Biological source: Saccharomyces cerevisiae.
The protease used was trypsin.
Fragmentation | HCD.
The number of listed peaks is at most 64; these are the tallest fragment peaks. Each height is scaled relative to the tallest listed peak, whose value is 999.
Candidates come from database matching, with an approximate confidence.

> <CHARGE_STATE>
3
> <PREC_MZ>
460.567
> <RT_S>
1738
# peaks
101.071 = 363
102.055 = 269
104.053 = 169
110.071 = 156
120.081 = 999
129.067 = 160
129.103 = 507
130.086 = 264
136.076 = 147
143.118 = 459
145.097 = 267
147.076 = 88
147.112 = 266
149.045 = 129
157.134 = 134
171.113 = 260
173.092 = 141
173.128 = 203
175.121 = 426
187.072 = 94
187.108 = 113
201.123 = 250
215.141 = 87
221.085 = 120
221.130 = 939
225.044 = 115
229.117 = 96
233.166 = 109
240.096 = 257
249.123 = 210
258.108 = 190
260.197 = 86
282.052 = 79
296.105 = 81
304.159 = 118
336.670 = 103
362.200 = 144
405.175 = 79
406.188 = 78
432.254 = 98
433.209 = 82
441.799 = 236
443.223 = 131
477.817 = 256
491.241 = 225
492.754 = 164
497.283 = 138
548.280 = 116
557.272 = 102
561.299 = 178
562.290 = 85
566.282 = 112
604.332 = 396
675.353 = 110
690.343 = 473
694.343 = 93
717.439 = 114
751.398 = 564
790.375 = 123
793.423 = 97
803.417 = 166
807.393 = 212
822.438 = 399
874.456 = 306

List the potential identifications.
#1 TFEQALEEERK	confident, 99%

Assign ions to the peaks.
120.081 imm F; 221.130 a2; 129.103 y1-H2O; 690.343 b6; 101.071 imm Q; 874.456 y7; 102.055 imm E; 147.112 y1; 130.086 y1-NH3; 249.123 b2; 561.299 y4; 803.417 y6; 492.754 y8-H2O++; 566.282 y9++; 336.670 y5-H2O++; 557.272 y9-H2O++; 432.254 y3; 405.175 int(FEQ)

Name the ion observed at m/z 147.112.
The peak at m/z 147.112 comes from y1, that is, the last residue (K), charge 1+.

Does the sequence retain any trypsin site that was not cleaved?
1, located after R10.